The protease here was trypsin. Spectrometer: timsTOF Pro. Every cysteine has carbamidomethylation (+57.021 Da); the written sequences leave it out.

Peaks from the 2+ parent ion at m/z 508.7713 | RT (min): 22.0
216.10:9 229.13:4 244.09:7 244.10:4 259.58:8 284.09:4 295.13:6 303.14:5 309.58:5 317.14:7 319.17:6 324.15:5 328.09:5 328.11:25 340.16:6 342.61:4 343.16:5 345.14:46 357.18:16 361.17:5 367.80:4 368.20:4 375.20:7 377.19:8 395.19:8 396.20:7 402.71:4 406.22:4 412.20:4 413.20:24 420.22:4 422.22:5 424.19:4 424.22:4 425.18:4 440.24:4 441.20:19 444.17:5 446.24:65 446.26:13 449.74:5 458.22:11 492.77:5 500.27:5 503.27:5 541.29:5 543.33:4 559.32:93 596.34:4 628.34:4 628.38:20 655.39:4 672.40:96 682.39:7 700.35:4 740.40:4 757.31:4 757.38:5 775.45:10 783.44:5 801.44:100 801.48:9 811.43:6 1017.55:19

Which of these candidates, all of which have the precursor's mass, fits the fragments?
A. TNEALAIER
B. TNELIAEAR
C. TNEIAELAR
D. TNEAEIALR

B

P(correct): 0.99
Annotated peaks:
  801.44 y7+
  672.40 y6+
  559.32 y5+
  446.24 y4+
  345.14 b3+
  328.11 b3-NH3+
  441.20 b4-NH3+
  458.22 b4+
  216.10 b2+
  375.20 y3+
  317.14 a3+
  244.09 int NE
  783.44 y7-H2O+
  229.13 y2-NH3+